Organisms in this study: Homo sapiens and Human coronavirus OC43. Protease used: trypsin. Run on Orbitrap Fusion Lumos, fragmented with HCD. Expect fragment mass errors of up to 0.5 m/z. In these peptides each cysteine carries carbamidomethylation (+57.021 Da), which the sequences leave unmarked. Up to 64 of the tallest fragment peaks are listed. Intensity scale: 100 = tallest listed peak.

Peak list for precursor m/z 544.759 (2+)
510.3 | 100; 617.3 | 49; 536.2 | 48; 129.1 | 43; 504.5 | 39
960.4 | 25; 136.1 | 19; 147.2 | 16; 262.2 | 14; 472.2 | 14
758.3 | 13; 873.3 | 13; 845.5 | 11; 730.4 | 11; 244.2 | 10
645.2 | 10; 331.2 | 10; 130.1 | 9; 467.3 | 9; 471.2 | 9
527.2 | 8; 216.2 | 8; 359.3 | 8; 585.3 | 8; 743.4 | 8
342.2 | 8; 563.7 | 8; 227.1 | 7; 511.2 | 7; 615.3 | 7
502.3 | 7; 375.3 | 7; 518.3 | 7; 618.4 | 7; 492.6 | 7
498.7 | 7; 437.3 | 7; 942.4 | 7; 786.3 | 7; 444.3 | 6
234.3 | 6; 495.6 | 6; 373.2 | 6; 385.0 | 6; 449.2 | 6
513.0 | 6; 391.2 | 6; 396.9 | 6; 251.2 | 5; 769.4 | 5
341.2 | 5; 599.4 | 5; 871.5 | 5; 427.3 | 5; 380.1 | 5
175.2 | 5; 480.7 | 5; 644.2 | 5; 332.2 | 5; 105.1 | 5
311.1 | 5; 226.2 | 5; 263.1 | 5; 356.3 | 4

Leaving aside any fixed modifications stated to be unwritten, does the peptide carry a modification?
Negative.

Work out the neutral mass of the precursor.
The value is 1087.503 Da, the product of (m/z − 1.00728) and 2.

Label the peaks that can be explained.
{"147.2": "y1+ +K", "262.2": "y2+ +D", "391.2": "y3+ +E", "617.3": "y5+ +PE", "730.4": "y6+ +I", "845.5": "y7+ +D", "960.4": "y8+ +D", "480.7": "y8++", "244.2": "b2+ +KD", "359.3": "b3+ +D", "472.2": "b4+ +I", "129.1": "y1-H2O+", "373.2": "y3-H2O+", "502.3": "y4-H2O+", "599.4": "y5-H2O+", "226.2": "b2-H2O+", "227.1": "b2-NH3+", "341.2": "b3-H2O+", "342.2": "b3-NH3+", "216.2": "a2+", "331.2": "a3+", "444.3": "a4+", "536.2": "prec-H2O++", "618.4": "y5+ M+1"}

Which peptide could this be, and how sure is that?
KDDIPEEDK
Confidence: 99%

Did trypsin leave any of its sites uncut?
The missed-cleavage count is 1, with no cut after K1.

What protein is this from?
Protein FRG1 (FRG1, Q14331, Homo sapiens), residues 191 to 199.

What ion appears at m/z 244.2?
m/z 244.2 is due to b2+, that is, the first 2 residues (KD), charge 1+.